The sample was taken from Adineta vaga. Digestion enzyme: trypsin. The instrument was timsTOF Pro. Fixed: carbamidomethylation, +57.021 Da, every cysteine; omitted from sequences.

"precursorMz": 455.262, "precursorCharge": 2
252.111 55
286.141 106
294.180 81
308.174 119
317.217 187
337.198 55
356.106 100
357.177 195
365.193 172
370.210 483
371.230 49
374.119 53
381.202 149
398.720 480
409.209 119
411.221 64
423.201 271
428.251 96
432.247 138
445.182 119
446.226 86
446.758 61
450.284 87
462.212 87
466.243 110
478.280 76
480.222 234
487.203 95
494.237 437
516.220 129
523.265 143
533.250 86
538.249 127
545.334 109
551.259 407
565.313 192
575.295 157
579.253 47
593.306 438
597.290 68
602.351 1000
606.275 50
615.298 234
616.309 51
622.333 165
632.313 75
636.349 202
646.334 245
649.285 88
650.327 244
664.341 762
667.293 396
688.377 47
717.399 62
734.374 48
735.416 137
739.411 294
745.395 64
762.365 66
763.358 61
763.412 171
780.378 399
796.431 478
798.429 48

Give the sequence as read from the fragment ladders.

With a charge of 2+, the precursor at m/z 455.262 amounts to 908.509 Da as a neutral molecule.

Reading the y ions from the C-terminus, with water plus a proton (19.018) as the start:
y 317.217: +298.199 = unidentified residues
y 432.247: +115.030 = D
y 545.334: +113.087 = L/I
y 602.351: +57.017 = G
y 739.411: +137.060 = H
y 796.431: +57.020 = G
What remains between the final y ion and the whole peptide (MH+)? 113.09 = L/I

b ladder, starting at 1.007 for a proton, read from the N-terminus:
b 308.174: +307.167 = unidentified residues
b 365.193: +57.019 = G
b 478.280: +113.087 = L/I
b 593.306: +115.026 = D
b 664.341: +71.035 = A
b 763.412: +99.071 = V
What is left from the last b ion to MH+ less water: 128.09 = K

IGHGIDAVK is the matched peptide, and its calculated mass is 908.508 Da. Caveat: nothing in these steps tells L from I.

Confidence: very strong
Identified fragments: {"y6": 602.351, "b7": 664.341, "y7^2": 370.210, "y8^2": 398.720, "y8": 796.431, "b6": 593.306, "y7": 739.411, "internal-HGID": 423.201, "b7-H2O": 646.334, "a7": 636.349, "internal-GIDA": 357.177, "a6": 565.313, "y3": 317.217, "b4": 365.193, "b8": 763.412, "b6-H2O": 575.295, "y4": 432.247, "a8": 735.416, "b3": 308.174, "y5": 545.334, "internal-GID": 286.141, "a5": 450.284, "b5": 478.280, "b8-H2O": 745.395, "internal-GHG": 252.111, "a4": 337.198}